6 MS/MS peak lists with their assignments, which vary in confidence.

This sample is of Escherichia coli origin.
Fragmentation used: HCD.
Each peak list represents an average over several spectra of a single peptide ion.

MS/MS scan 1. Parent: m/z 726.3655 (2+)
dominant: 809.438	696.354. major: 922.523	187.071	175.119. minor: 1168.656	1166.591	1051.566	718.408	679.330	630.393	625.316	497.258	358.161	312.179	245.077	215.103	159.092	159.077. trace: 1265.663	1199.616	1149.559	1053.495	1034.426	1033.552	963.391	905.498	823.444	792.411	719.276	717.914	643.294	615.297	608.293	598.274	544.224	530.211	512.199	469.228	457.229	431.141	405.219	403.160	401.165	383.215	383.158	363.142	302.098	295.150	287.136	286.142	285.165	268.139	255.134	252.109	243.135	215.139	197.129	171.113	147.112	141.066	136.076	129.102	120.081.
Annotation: y1 at 175.12; y2 at 312.18; y3 at 383.22; y4 at 497.26; y5 at 625.32; y6 at 696.35; y7 at 809.44; y7 2+ at 405.22; y8 at 922.52; y9 at 1051.57; y10 at 1166.59; y11 at 1265.66; b2 at 187.07; b3 at 286.14; b4 at 401.17; b5 at 530.21; b6 at 643.29; y2-NH3 at 295.15; y5-NH3 at 608.29; y6-NH3 at 679.33; y7-NH3 at 792.41; y8-NH3 at 905.50; y9-H2O at 1033.55; y10-NH3 at 1149.56; b4-H2O at 383.16; b5-H2O at 512.20; a2 at 159.08; a6 at 615.30; int. VD at 215.10; int. EL-CO at 215.14; int. EL at 243.14; int. DE at 245.08; int. DEL at 358.16; int. VDEL at 457.23
Sequences that fit:
1) GEVDELIAQNAHR - very strong
Elemental formula: C60H98N20O22

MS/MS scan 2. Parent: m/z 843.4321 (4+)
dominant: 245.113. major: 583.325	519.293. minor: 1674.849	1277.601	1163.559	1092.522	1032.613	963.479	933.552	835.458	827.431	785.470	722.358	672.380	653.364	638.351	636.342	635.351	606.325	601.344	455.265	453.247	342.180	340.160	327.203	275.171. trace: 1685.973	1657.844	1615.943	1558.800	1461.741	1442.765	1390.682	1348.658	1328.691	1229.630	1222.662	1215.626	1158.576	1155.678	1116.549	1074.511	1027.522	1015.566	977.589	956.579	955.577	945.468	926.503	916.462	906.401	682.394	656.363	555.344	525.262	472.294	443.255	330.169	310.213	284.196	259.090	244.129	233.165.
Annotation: y6 at 601.34; y7 at 672.38; y8 at 785.47; y10 at 955.58; b11 at 1222.66; y25-NH3 2+ at 1215.63; b7-H2O at 835.46; a2 at 233.17; y10 isotope at 956.58
Sequences that fit:
1) FIQGLFFAGQIN[+0.9840]GTTGYEEAAAQGLLAGLNAAR - weak

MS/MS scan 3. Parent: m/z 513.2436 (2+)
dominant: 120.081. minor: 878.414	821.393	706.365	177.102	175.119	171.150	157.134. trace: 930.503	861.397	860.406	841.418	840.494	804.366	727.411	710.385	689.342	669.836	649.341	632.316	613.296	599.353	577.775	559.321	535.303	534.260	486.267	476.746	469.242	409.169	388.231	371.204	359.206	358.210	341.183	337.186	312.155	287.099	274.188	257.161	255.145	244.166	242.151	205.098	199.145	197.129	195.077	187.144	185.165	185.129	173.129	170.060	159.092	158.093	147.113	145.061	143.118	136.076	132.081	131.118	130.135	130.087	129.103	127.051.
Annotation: y1 at 175.12; y2 at 274.19; y3 at 388.23; y4 at 535.30; y5 at 649.34; y6 at 706.37; y7 at 821.39; y8 at 878.41; b2 at 205.10; y1-NH3 at 158.09; y2-NH3 at 257.16; y3-NH3 at 371.20; y5-NH3 at 632.32; y6-NH3 at 689.34; y7-NH3 at 804.37; a2 at 177.10; int. N[+0.9840]GN at 287.10; imm. F at 120.08
Sequences that fit:
1) FGN[+0.9840]GNFNVR - very strong
Elemental formula: C45H64N14O14

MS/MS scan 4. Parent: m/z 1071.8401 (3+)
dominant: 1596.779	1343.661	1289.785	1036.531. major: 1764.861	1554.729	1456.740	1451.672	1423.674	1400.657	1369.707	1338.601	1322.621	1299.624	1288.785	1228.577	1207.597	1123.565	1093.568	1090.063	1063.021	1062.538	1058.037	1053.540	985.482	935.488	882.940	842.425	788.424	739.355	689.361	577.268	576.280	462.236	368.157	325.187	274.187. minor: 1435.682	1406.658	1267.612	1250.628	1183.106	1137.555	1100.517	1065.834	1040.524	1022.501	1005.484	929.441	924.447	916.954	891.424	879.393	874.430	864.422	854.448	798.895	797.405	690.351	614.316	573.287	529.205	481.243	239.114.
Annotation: y9 at 1036.53; y10 at 1123.57; y12 at 1343.66; y13 at 1456.74; y14 2+ at 797.41; b14 2+ at 879.39; y5-H2O at 614.32; precursor-H2O 3+ at 1065.83
Sequences that fit:
1) EWLHDSQMDLHDIHIGYSSGIFSLQER - weak

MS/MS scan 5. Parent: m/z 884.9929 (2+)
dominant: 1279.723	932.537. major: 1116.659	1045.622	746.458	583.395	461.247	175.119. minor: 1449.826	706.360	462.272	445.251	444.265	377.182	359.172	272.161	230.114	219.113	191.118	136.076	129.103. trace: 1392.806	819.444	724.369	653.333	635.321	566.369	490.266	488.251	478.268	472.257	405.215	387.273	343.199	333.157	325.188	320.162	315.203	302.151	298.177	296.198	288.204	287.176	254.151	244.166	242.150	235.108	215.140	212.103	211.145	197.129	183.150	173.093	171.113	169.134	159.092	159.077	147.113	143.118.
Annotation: y1 at 175.12; y2 at 288.20; y3 at 387.27; y5 at 583.40; y6 at 746.46; y7 at 932.54; y8 at 1045.62; y9 at 1116.66; y10 at 1279.72; y11 at 1392.81; y12 at 1449.83; b2 at 219.11; b3 at 320.16; b4 at 377.18; b5 at 490.27; b6 at 653.33; b7 at 724.37; y5-NH3 at 566.37; b3-H2O at 302.15; b4-H2O at 359.17; b5-H2O at 472.26; b6-H2O at 635.32; b7-H2O at 706.36; b8-H2O at 819.44; a2 at 191.12; a5 at 462.27; int. GI-CO at 143.12; int. TG at 159.08; int. PV-CO at 169.13; int. GI at 171.11; int. AT at 173.09; int. PV at 197.13; int. ATG-H2O at 212.10; int. ATG at 230.11; int. YA at 235.11; int. TGI-H2O at 254.15; int. TGI at 272.16; int. PVV at 296.20; int. ATGI at 343.20; int. GIYA at 405.22; imm. Y at 136.08; imm. W at 159.09
Sequences that fit:
1) FATGIYALWYPVVLR - very strong
Elemental formula: C89H129N19O19

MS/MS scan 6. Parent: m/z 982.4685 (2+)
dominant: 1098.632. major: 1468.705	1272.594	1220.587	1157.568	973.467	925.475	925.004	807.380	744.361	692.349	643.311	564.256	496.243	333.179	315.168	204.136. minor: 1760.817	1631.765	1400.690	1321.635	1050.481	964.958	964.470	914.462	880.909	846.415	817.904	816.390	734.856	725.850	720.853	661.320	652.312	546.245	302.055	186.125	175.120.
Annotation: y2 at 204.14; y3 at 333.18; y4 at 496.24; y5 at 643.31; y6 at 744.36; y8 at 914.46; y10 at 1157.57; y11 at 1272.59; y12 at 1400.69; y14 2+ at 817.90; y15 2+ at 846.42; b7 at 564.26; b8 at 692.35; b9 at 807.38; b11 at 1050.48; b13 at 1220.59; b14 at 1321.64; b14 2+ at 661.32; b15 at 1468.71; b15 2+ at 734.86; b16 at 1631.77; b16 2+ at 816.39; b17 at 1760.82; b17 2+ at 880.91; y2-H2O at 186.13; y3-H2O at 315.17; b7-H2O at 546.25; b14-H2O 2+ at 652.31; b15-H2O 2+ at 725.85; precursor-H2O 2+ at 973.47
Sequences that fit:
1) GGGTGPHKDGWGITFYEGK - very strong
Elemental formula: C89H126N24O27